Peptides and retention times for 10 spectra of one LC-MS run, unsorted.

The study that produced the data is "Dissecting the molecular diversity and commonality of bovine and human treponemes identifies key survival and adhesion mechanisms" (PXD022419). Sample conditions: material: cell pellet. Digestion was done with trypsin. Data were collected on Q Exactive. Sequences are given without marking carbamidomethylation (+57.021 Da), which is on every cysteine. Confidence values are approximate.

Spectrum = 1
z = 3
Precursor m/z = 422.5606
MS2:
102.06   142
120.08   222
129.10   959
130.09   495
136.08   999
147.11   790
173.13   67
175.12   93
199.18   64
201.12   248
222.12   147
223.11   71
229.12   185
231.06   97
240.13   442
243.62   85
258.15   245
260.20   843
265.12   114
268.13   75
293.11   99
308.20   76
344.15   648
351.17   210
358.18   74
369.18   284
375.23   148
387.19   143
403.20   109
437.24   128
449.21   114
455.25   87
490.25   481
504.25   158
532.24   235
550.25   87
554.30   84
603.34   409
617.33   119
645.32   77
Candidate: EKEYLLDDIK
Certainty: 0.99
What each peak is: 136.08 Y immonium, 129.10 y1-18, 260.20 y2, 147.11 y1, 344.15 internal-LDD, 130.09 y1-17, 490.25 y4, 240.13 b2-18, 603.34 y5, 369.18 b3-18, 201.12 internal-LD-28, 258.15 b2, 532.24 b4-18, 229.12 internal-LD, 375.23 y3, 387.19 b3, 102.06 a1, 265.12 internal-EY-28, 293.11 internal-EY, 231.06 internal-DD, 550.25 b4, 645.32 b5-18
RT: 41.2 min

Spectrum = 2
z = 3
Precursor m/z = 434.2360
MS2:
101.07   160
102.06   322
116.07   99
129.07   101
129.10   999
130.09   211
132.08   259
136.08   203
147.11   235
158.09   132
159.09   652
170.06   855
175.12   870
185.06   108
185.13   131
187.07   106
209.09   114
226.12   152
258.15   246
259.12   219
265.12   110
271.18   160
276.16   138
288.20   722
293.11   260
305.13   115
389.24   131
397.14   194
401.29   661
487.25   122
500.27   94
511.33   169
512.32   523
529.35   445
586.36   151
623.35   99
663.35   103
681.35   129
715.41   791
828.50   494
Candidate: NDDKLGEQLLR
Certainty: 0.99
What each peak is: 175.12 y1, 715.41 y6, 288.20 y2, 401.29 y3, 512.32 y4-17, 828.50 y7, 529.35 y4, 102.06 E immonium, 271.18 y2-17, 158.09 y1-17, 187.07 internal-GE
RT: 37.4 min

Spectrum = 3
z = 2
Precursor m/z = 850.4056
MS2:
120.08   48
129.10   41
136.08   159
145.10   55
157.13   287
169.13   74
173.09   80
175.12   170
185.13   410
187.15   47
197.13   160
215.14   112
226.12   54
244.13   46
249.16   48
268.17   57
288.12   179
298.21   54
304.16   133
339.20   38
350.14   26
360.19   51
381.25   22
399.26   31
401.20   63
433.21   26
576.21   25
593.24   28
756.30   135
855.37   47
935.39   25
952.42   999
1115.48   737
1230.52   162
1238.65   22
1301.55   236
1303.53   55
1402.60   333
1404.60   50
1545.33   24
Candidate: ALITADYPVYCEER
Certainty: 0.99
What each peak is: 952.42 y7, 1115.48 y8, 185.13 b2, 1402.60 y11, 157.13 a2, 1301.55 y10, 288.12 internal-TAD, 175.12 y1, 1230.52 y9, 197.13 internal-PV, 136.08 Y immonium, 756.30 y5, 304.16 y2, 215.14 internal-IT, 173.09 internal-TA, 169.13 internal-PV-28, 401.20 internal-ITAD, 145.10 internal-TA-28, 298.21 b3, 360.19 internal-YPV, 855.37 y6, 187.15 internal-IT-28, 399.26 b4, 593.24 y4, 433.21 y3, 350.14 internal-ADY, 935.39 y7-17, 576.21 y4-17, 381.25 b4-18
RT: 51.1 min

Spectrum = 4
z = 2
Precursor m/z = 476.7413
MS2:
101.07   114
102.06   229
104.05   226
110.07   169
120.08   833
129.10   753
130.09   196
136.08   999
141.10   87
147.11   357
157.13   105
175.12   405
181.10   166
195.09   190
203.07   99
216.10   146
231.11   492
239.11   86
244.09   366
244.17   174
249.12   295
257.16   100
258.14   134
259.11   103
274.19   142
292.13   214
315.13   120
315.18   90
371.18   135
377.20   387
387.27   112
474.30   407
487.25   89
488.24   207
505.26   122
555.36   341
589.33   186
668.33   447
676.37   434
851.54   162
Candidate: EFSDSIVR
Certainty: 0.99
What each peak is: 120.08 F immonium, 676.37 y6, 474.30 y4, 175.12 y1, 249.12 a2, 102.06 a1, 589.33 y5, 274.19 y2, 387.27 y3, 259.11 b2-18, 257.16 y2-17
RT: 36.5 min

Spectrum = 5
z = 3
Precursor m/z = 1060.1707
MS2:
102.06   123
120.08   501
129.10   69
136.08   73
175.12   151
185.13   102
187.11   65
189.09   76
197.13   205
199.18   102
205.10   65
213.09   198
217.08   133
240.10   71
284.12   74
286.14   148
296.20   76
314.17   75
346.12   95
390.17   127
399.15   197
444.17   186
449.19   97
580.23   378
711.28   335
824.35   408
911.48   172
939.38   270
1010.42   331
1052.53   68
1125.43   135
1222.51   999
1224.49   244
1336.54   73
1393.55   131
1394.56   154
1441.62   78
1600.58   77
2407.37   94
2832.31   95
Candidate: LAEQLGLDAVIISEEGFGNPDADLMMNCR
Certainty: 0.99
What each peak is: 1222.51 y10, 120.08 F immonium, 824.35 y6, 580.23 y4, 711.28 y5, 1010.42 y8, 939.38 y7, 213.09 internal-PD, 399.15 internal-PDAD, 911.48 b9, 1394.56 y12 13C, 175.12 y1, 286.14 internal-GLD, 1125.43 y9, 217.08 internal-SE, 1393.55 y12, 102.06 E immonium, 185.13 b2, 449.19 y3, 346.12 internal-SEE, 189.09 internal-SE-28, 314.17 b3, 284.12 internal-PDA, 1336.54 y11, 205.10 internal-GF
RT: 85.1 min

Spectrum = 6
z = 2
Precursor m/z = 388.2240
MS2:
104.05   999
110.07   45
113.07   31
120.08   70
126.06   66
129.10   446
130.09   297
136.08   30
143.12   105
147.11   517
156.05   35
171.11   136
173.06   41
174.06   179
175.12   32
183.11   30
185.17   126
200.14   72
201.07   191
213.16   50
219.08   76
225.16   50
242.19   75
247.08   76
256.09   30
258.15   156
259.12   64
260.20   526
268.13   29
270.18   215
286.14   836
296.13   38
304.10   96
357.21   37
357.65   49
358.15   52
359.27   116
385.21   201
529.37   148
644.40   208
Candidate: MDGLVLK
Certainty: 0.99
What each peak is: 104.05 M immonium, 286.14 internal-DGL, 260.20 y2, 147.11 y1, 129.10 y1-18, 130.09 y1-17, 270.18 internal-GLV, 644.40 y6, 385.21 internal-DGLV, 529.37 y5, 171.11 internal-GL, 185.17 internal-LV-28, 359.27 y3, 143.12 internal-GL-28, 304.10 b3, 247.08 b2, 219.08 a2, 242.19 y2-18, 213.16 internal-LV, 173.06 internal-DG
RT: 39.1 min

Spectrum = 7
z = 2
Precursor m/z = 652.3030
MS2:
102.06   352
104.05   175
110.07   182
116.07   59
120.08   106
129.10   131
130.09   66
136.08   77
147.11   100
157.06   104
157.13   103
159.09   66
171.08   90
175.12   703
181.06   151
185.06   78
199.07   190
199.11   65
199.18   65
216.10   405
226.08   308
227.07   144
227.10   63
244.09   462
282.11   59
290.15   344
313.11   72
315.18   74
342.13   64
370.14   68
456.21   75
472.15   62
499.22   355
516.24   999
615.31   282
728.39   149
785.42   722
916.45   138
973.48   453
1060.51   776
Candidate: NESGMGLVPEDR
Certainty: 0.99
What each peak is: 516.24 y4, 1060.51 y10, 785.42 y7, 175.12 y1, 244.09 b2, 973.48 y9, 216.10 a2, 499.22 y4-17, 102.06 E immonium, 290.15 y2, 226.08 b2-18, 615.31 y5, 104.05 M immonium, 728.39 y6, 227.07 b2-17, 313.11 b3-18, 370.14 b4-18, 199.11 internal-PE-28, 342.13 internal-PED, 227.10 internal-PE
RT: 37.9 min

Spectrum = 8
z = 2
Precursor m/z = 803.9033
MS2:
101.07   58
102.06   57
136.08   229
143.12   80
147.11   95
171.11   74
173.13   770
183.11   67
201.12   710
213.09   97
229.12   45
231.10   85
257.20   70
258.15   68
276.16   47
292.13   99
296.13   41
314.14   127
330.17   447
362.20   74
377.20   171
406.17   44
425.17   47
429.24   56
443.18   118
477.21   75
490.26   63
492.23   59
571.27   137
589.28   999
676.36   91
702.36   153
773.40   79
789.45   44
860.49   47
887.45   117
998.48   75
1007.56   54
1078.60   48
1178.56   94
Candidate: SLEVYQNALPDTEK
Certainty: 0.99
What each peak is: 589.28 y5, 173.13 a2, 201.12 b2, 330.17 b3, 136.08 Y immonium, 377.20 y3, 702.36 y6, 571.27 y5-18, 314.14 internal-PDT, 443.18 internal-PDTE, 887.45 y8, 292.13 internal-YQ, 213.09 internal-PD, 147.11 y1, 1178.56 y10, 231.10 internal-TE, 773.40 y7, 477.21 internal-YQNA, 998.48 y9-17, 258.15 y2-18, 183.11 b2-18, 492.23 y4, 101.07 Q immonium, 102.06 E immonium, 429.24 b4, 276.16 y2, 229.12 internal-EV, 406.17 internal-YQN, 296.13 internal-PDT-18
RT: 46.0 min

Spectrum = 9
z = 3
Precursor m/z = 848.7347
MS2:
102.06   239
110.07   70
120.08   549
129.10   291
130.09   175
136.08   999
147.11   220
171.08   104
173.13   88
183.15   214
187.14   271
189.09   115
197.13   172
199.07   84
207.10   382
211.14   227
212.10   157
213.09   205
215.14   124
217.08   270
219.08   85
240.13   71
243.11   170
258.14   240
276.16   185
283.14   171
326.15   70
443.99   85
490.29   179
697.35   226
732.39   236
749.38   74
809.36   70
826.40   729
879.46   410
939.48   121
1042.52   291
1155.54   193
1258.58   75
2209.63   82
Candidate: LPVTGNDEITDMSEYFNQTIEK
Certainty: 0.99
What each peak is: 136.08 Y immonium, 826.40 b8, 120.08 F immonium, 879.46 y7, 129.10 y1-18, 1042.52 y8, 187.14 internal-IT-28, 217.08 internal-TD, 258.14 y2-18, 102.06 E immonium, 732.39 y6, 211.14 b2, 697.35 b7, 147.11 y1, 183.15 a2, 1155.54 b11, 276.16 y2, 490.29 y4, 130.09 y1-17, 197.13 internal-PV, 243.11 internal-NQ, 215.14 internal-IT, 939.48 b9, 189.09 internal-TD-28, 219.08 internal-MS, 199.07 internal-TD-18, 1258.58 y10, 809.36 b8-17
RT: 71.0 min

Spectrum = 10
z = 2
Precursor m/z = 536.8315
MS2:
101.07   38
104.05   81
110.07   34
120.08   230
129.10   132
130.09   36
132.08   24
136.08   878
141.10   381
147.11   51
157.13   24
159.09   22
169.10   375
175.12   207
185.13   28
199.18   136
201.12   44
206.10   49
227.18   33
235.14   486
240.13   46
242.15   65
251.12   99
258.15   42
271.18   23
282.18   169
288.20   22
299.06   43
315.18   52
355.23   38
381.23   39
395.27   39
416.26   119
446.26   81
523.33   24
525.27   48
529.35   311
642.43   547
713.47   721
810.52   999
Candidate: YVPALLQLR
Certainty: 0.99
What each peak is: 810.52 y7, 136.08 Y immonium, 713.47 y6, 642.43 y5, 235.14 a2, 141.10 internal-PA-28, 169.10 internal-PA, 529.35 y4, 175.12 y1, 282.18 internal-PAL, 199.18 internal-LL-28, 416.26 y3, 242.15 internal-LQ, 395.27 internal-PALL, 101.07 Q immonium, 355.23 internal-LLQ, 227.18 internal-LL, 185.13 internal-AL, 157.13 internal-AL-28, 523.33 internal-PALLQ, 271.18 y2-17, 288.20 y2
RT: 56.4 min